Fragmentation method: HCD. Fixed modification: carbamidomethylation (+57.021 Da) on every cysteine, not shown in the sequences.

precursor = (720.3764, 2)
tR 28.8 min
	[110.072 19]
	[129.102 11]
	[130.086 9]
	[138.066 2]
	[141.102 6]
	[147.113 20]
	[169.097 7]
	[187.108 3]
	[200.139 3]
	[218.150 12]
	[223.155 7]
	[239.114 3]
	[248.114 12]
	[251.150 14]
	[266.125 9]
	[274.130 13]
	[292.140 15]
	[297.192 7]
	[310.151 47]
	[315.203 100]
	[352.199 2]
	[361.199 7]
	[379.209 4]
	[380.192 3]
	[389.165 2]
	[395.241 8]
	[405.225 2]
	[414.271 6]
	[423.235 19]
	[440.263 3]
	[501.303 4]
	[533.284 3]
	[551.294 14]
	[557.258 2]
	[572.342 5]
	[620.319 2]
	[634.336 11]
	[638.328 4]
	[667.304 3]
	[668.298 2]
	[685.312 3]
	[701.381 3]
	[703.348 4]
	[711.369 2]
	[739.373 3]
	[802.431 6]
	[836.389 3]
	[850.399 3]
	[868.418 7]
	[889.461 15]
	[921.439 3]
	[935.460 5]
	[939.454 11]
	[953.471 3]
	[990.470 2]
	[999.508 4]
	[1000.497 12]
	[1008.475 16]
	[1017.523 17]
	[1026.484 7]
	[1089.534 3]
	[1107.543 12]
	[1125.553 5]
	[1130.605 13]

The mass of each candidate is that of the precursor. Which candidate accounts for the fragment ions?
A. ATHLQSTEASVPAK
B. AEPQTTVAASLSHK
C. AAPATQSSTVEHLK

Candidate A.

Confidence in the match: 99%
Peak identities:
y3	315.203
b3	310.151
y1	147.113
b4	423.235
immonium H	110.072
y10	1017.523
b10-18	1008.475
y9	889.461
b3-18	292.140
internal HL	251.150
b5	551.294
y11	1130.605
y2	218.150
y10-17	1000.497
b11-18	1107.543
y12(2+)	634.336
y1-18	129.102
b9	939.454
y1-17	130.086
a4	395.241
internal PA	169.097
y3-18	297.192
b8	868.418
internal HL-28	223.155
b10	1026.484
internal PA-28	141.102
y4	414.271
y8	802.431
y6	572.342
b11	1125.553
y5	501.303
y10-18	999.508
internal HLQ	379.209
b6	638.328
b8-18	850.399
internal SV	187.108
y2-18	200.139
y7	701.381
internal TH	239.114
b5-18	533.284
b9-18	921.439
b7	739.373
internal THL	352.199
b6-18	620.319
parent-18(2+)	711.369
b4-18	405.225
internal STEA	389.165